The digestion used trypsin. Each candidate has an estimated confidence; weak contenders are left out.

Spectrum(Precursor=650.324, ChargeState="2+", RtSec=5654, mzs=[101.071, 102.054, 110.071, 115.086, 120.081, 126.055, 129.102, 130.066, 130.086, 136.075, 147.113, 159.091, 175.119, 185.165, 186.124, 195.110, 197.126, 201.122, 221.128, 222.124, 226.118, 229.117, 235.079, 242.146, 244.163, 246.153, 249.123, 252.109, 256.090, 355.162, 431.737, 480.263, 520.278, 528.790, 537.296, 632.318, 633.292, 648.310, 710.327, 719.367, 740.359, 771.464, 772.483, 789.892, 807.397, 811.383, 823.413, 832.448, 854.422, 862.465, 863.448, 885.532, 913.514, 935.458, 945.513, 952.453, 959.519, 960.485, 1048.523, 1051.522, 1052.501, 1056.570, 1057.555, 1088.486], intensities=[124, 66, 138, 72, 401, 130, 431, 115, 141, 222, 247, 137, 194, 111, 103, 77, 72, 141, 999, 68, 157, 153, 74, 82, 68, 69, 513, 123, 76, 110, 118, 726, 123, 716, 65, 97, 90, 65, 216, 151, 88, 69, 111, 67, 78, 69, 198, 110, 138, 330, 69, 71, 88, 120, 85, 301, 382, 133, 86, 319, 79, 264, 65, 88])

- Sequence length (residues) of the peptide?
  11 residues long.

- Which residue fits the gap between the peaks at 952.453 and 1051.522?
  With a residue mass of 99.068, valine (V) matches the gap of 99.069.

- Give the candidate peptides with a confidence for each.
  TFVEINC[+57.0215]AFAK
ID confidence: 99%

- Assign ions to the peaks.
  102.054 is immonium E | 120.081 is immonium F | 129.102 is y1-H2O | 130.086 is y1-NH3 | 147.113 is y1 | 201.122 is y2-NH3 | 221.128 is a2 | 249.123 is b2 | 710.327 is y6 | 823.413 is y7 | 952.453 is y8 | 1051.522 is y9

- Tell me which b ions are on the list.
  b2.

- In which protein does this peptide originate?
  Solute carrier family 2, facilitated glucose transporter member 7 (Slc2a7, P0C6A1), residues 474 to 484.

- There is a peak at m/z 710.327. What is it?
  Ion y6 is the peak at m/z 710.327: the last 6 residues (NCAFAK), charge 1+.